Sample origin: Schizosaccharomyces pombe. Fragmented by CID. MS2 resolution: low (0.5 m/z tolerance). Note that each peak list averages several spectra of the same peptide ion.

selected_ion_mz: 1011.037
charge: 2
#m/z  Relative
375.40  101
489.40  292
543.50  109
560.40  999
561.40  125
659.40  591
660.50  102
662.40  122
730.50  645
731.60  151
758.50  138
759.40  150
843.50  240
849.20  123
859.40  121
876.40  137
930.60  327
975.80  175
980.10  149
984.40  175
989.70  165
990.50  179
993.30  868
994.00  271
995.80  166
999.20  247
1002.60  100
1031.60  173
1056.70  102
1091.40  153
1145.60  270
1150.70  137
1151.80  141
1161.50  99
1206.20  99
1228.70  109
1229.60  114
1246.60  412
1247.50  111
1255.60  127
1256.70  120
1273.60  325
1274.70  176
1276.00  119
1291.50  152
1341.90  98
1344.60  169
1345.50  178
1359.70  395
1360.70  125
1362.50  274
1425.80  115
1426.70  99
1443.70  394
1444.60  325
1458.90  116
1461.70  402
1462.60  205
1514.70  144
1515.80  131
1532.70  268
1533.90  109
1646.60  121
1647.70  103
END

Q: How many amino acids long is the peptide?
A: The peptide has 19 residues.

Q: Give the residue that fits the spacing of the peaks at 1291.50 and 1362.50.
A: The gap amounts to 71.00; the matching residue is alanine (A) at residue mass 71.04.

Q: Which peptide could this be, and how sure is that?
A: NSVDFVLTNTSLAVANSLR (confidence 0.99)

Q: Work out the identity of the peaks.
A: y3+ 375.40; y4+ 489.40; y5+ 560.40; y5+ M+1 561.40; y6+ 659.40; y6+ M+1 660.50; b6+ 662.40; y7+ 730.50; y7+ M+1 731.60; b7-NH3+ 758.50; y8+ 843.50; b8-NH3+ 859.40; b8+ 876.40; y9+ 930.60; b9+ 990.50; y10+ 1031.60; b10+ 1091.40; y11+ 1145.60; b11-NH3+ 1161.50; y12-H2O+ 1228.70; y12-NH3+ 1229.60; y12+ 1246.60; y12+ M+1 1247.50; b12-H2O+ 1273.60; b12-H2O+ M+1 1274.70; b12+ 1291.50; b13-H2O+ 1344.60; y13+ 1359.70; y13+ M+1 1360.70; b13+ 1362.50; b14-H2O+ 1443.70; b14-H2O+ M+1 1444.60; y14+ 1458.90; b14+ 1461.70; b14+ M+1 1462.60; b15-H2O+ 1514.70; b15+ 1532.70